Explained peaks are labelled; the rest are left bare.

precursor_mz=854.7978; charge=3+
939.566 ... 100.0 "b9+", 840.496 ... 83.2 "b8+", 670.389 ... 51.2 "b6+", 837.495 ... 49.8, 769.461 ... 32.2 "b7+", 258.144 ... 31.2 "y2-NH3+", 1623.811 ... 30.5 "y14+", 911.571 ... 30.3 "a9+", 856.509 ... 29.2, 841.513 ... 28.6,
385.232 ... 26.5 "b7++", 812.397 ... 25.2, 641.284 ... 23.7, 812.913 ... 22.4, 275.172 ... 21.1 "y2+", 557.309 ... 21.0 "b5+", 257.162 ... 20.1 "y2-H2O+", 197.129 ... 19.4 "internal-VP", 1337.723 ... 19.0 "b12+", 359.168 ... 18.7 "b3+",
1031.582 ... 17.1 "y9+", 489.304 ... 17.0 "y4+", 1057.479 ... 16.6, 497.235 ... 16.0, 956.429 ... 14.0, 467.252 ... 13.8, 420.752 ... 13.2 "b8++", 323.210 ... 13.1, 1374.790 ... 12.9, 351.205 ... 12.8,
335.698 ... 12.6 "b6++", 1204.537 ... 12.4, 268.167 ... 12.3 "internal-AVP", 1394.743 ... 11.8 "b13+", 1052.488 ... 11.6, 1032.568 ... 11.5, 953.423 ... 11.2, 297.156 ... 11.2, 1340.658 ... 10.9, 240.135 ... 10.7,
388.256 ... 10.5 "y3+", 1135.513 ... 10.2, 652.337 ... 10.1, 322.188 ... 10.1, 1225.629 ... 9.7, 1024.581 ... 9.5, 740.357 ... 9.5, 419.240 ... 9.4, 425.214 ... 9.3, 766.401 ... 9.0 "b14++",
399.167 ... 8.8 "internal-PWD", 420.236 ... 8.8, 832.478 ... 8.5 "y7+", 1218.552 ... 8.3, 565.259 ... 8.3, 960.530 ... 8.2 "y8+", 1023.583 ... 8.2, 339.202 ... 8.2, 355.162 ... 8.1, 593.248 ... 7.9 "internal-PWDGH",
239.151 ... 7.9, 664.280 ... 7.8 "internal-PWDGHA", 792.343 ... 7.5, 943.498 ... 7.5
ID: RSDVVIVAVPWDGHAQTLETLQK
Estimated probability: 99%
Formula: C114H184N32O35; Share of listed intensity explained: 56%; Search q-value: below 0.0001

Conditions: Species sampled: Streptomyces peucetius subsp. caesius. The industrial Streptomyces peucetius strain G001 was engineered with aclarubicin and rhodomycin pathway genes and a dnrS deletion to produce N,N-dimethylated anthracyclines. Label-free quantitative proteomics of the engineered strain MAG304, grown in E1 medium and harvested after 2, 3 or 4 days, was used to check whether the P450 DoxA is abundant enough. The digesting enzyme was trypsin. Precursors were fragmented using HCD; instrument: Q Exactive HF.